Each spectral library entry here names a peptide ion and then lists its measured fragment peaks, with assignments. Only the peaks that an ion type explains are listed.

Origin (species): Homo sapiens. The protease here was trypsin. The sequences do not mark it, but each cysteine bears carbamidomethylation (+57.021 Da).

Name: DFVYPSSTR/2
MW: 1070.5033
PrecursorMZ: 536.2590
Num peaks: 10
158.094 2 y1-NH3
175.120 6 y1
235.109 50 a2
263.104 59 b2
362.175 13 b3
547.287 100 y5
691.316 2 b6-H2O
692.338 2 y6-H2O
710.350 64 y6
809.419 28 y7
Probability: 0.99

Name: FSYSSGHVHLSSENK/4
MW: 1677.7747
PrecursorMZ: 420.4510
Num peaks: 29
147.113 8 y1
195.089 2 int GH
207.114 16 a2
223.109 91 int SY-CO
233.094 2 int SY-H2O
235.109 6 b2
237.136 2 int HV
244.129 4 y2-NH3
251.104 13 int SY
261.158 17 y2
282.122 3 int SGH
369.153 9 int SSGH
381.191 2 int SGHV
477.232 9 y4
482.233 2 y13+++
511.243 2 y14+++
564.267 18 y5
677.347 12 y6
797.387 3 y7-NH3
814.411 27 y7
913.482 11 y8
1050.541 8 y9
1090.522 4 y10-NH3
1107.557 16 y10
1176.579 3 y11-H2O
1194.591 24 y11
1263.613 12 y12-H2O
1281.625 100 y12
1444.695 3 y13
Probability: 0.99